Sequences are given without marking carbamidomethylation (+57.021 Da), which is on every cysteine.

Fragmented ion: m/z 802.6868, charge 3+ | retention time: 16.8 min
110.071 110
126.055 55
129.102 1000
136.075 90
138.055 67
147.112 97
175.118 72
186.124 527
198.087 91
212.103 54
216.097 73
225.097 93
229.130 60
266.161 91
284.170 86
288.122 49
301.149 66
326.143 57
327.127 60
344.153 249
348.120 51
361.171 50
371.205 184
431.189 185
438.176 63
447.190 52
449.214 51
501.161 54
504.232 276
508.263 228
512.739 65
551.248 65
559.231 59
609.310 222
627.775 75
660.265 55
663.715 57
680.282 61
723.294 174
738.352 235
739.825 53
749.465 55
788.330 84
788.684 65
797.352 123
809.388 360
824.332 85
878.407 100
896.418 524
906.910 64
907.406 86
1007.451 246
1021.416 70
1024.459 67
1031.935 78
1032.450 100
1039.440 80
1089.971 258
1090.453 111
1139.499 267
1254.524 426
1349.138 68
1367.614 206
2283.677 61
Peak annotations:
m/z 147.11: y1 +K
m/z 284.17: y2 +H
m/z 371.21: y3 +S
m/z 508.26: y4 +H
m/z 609.31: y5 +T
m/z 738.35: y6 +E
m/z 809.39: y7 +A
m/z 896.42: y8 +S
m/z 512.74: y9²⁺ +Q
m/z 1139.50: y10 +D
m/z 1254.52: y11 +D
m/z 627.78: y11²⁺
m/z 1367.61: y12 +L
m/z 906.91: y16²⁺
m/z 1031.94: y18²⁺ +SY
m/z 229.13: b2 +(carb)-GK
m/z 344.15: b3 +D
m/z 431.19: b4 +S
m/z 216.10: b4²⁺
m/z 723.29: b6 +YE
m/z 824.33: b7 +T
m/z 1039.44: b9 +SQ
m/z 129.10: y1-H2O
m/z 266.16: y2-H2O
m/z 361.17: y6-NH3²⁺
m/z 878.41: y8-H2O
m/z 1007.45: y9-NH3
m/z 504.23: y9-NH3²⁺
m/z 739.83: y13-NH3²⁺
m/z 212.10: b2-NH3
m/z 326.14: b3-H2O
m/z 327.13: b3-NH3
m/z 447.19: b8-H2O²⁺
m/z 1021.42: b9-H2O
m/z 225.10: int HS
m/z 110.07: imm(H)
m/z 136.08: imm(Y)
m/z 907.41: y16²⁺ iso1
Match: (carb)-GKDSYETSQLDDQSAETHSHK - 0.99
Modified residues: carbamylation on the N-terminus | Error: +0.8 ppm | Backbone bonds with an ion: 18 of 20 | Protein: Osteopontin (SPP1, P10451) | Position in protein: 221-241 | Organism: Homo sapiens | Precursor neutral mass: 2405.039 Da | Order taken from the database: G1-K2, S8-Q9

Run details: The sample under study is from Homo sapiens. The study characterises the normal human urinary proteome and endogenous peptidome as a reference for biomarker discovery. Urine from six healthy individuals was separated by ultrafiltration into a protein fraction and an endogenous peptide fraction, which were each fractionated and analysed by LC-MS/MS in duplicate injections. Sample conditions: material: urine; clinical group: healthy; extract: protein fraction (ultrafiltration retentate, digested); fraction: fraction 6; method: LC-MS/MS, Q Exactive. Fragmentation: HCD.